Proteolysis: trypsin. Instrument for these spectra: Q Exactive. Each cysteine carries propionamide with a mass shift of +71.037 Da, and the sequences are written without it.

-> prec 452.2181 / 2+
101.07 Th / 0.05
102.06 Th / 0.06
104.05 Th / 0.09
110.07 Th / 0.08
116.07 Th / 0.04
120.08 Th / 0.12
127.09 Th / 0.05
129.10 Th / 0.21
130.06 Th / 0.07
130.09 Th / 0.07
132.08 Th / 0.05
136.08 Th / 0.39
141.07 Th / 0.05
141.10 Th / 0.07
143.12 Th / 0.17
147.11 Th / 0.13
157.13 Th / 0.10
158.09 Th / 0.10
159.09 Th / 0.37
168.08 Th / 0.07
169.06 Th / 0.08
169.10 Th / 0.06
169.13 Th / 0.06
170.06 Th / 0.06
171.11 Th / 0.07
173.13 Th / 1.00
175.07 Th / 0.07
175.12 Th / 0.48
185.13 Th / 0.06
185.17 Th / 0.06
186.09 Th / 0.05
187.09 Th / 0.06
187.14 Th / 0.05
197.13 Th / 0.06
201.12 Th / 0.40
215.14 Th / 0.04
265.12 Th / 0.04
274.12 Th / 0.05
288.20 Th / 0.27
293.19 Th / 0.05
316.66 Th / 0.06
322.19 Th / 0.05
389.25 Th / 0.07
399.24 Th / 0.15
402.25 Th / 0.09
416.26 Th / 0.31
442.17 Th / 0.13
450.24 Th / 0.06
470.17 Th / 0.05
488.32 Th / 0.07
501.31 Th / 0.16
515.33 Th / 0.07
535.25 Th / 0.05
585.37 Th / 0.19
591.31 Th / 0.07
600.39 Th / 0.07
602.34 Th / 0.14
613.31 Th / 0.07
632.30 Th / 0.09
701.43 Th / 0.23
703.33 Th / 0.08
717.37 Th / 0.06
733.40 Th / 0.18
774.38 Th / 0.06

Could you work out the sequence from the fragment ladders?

The precursor at m/z 452.2181 with charge 2+ has a neutral mass of 902.422 Da.

Take water plus a proton (19.018) as the start and read the y series from the C-terminus:
y1 175.12: +156.10 = R
y2 288.20: +113.08 = L/I
y3 416.26: +128.06 = Q
y4 602.34: +186.08 = W
y5 717.37: +115.03 = D
How far from the last y ion to MH+? 186.06 = a mass that would fit A + D, or E + G

That gives <186.06>DWQLR; these steps do not settle the rest. Mass does not tell L from I, so L stands for either.

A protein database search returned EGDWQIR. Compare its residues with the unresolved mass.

- EG: calculated 186.064, observed 186.06
Total: 902.425 Da calculated, 902.422 Da from the precursor.

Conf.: strong, 90%
Annotated peaks: {"y1 +R": 175.12, "y2 +I": 288.20, "y3 +Q": 416.26, "y4 +W": 602.34, "y5 +D": 717.37, "y1-NH3": 158.09, "y3-NH3": 399.24, "b2-H2O": 169.06, "b4-H2O": 470.17, "a1": 102.06, "Q immonium": 101.07, "W immonium": 159.09}